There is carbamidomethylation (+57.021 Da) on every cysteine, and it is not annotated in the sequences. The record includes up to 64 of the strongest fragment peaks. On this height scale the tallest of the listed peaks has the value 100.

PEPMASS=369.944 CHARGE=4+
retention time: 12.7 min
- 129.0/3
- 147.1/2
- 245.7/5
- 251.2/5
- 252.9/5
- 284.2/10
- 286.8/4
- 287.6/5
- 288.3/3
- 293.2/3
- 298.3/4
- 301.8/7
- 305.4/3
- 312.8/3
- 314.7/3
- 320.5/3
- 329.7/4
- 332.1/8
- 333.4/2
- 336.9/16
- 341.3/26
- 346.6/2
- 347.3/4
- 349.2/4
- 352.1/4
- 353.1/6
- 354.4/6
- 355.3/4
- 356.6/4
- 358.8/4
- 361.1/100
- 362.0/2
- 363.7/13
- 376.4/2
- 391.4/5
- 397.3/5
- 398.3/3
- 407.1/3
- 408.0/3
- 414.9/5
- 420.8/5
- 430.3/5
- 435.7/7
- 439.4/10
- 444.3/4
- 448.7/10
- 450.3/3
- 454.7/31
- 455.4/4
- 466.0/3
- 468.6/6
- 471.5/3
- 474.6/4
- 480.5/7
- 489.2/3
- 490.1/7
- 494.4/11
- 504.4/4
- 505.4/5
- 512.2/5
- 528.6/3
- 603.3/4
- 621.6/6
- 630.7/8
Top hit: N[Deamidated]GDKIAHLHSANAK - fairly confident
Monoisotopic mass: 1475.7481 Da
Explained intensity: 19%
Backbone bonds with an ion: 5 of 13
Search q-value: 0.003
From protein: Uncharacterized protein (NWMN_0774, A0A0H3K7P7)
Protein positions: 79-92
Species: Staphylococcus aureus
Annotated peaks: 284.2 -> b(8) 3+; 332.1 -> y(3); 439.4 -> y(8) 2+; 448.7 -> y(13)-H2O 3+; 454.7 -> y(13) 3+; 490.1 -> y(5); 494.4 -> b(9) 2+

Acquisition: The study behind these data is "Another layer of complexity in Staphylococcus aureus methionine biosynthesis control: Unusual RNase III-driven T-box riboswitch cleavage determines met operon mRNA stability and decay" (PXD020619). Organism of origin: Staphylococcus aureus subsp. aureus str. Newman. Sample conditions: strain: Newman; material: cells; medium: chemically defined medium without methionine; treatment: methionine addition after methionine deprivation; dose: 10 mM methionine; time: 240 min after methionine addition; method: Orbitrap Elite, label-free. Protease for the digest: trypsin. Method used for fragmentation: CID. Fragment m/z values are accurate only to about 0.5.